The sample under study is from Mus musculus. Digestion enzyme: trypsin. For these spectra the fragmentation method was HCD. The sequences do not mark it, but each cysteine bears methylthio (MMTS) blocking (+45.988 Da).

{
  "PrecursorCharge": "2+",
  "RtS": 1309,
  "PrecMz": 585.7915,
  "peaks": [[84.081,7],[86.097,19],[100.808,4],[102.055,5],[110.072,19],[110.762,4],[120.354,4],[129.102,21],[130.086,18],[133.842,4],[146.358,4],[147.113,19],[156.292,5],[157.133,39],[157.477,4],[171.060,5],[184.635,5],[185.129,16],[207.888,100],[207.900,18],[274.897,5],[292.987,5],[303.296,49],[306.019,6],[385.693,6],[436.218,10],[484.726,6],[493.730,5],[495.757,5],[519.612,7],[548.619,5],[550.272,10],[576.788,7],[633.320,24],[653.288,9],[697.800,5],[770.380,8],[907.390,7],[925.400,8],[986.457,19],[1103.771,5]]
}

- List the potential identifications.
  ALDTHDQGSVK
Probability: 0.99
Other contenders: none found

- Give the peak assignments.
  y1 +K 147.113; y6 633.320; y7 +H 770.380; y7^2 385.693; y8^2 +T 436.218; y9 +D 986.457; y9^2 493.730; y10^2 +L 550.272; b2 +AL 185.129; b6 653.288; b9 +QGS 925.400; y1-H2O 129.102; y1-NH3 130.086; y9-H2O^2 484.726; b9-H2O 907.390; a2 157.133; precursor-H2O^2 576.788; imm(K-NH3) 84.081; imm(L/I) 86.097; imm(H) 110.072

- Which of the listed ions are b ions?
  b2, b6 and b9.

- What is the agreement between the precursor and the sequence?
  Theory gives m/z 585.7911; the error is then +0.7 ppm.